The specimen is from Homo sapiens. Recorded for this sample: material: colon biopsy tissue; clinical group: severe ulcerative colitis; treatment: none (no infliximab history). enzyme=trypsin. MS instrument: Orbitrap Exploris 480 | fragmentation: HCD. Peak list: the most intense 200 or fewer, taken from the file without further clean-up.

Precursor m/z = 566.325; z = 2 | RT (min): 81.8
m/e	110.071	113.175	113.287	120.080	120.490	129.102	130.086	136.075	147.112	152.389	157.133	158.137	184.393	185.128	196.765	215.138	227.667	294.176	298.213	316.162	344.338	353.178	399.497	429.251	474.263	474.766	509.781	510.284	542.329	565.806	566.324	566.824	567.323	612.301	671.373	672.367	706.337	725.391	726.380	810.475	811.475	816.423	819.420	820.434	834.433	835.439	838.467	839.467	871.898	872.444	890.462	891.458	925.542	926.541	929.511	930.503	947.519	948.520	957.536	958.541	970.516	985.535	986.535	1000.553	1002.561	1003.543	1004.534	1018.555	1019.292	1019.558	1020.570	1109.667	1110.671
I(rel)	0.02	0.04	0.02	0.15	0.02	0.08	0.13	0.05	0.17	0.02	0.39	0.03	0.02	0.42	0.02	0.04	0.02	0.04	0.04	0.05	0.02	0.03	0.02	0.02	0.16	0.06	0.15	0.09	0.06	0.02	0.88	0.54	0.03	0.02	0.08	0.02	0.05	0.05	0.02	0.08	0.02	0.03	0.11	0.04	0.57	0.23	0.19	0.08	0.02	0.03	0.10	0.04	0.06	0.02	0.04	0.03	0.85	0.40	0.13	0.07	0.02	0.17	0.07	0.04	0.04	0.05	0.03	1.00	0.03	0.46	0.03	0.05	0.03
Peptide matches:
1. IAIYELLFK and a sodium ion in place of a proton (+21.982 Da), position not fixed by the fragments - highly likely, 90%
Source protein: Small ribosomal subunit protein eS10 (RPS10, P46783)
Location: 9-17
Matched peaks: 120.080: imm F, 129.102: y1-H2O, 130.086: y1-NH3, 136.075: imm Y, 147.112: y1, 157.133: a2, 158.137: a2 M+1, 185.128: b2, 298.213: b3, 474.263: y7(2+), 474.766: y7(2+) M+1, 509.781: y8(2+), 510.284: y8(2+) M+1, 566.324: parent(2+), 566.824: parent(2+) M+1, 567.323: parent(2+) M+2, 612.301: b5, 671.373: y5, 810.475: a7, 811.475: a7 M+1, 816.423: y6-H2O, 834.433: y6, 835.439: y6 M+1, 838.467: b7, 839.467: b7 M+1, 929.511: y7-H2O, 947.519: y7, 948.520: y7 M+1, 957.536: a8, 958.541: a8 M+1, 985.535: b8, 986.535: b8 M+1, 1000.553: y8-H2O, 1018.555: y8, 1019.558: y8 M+1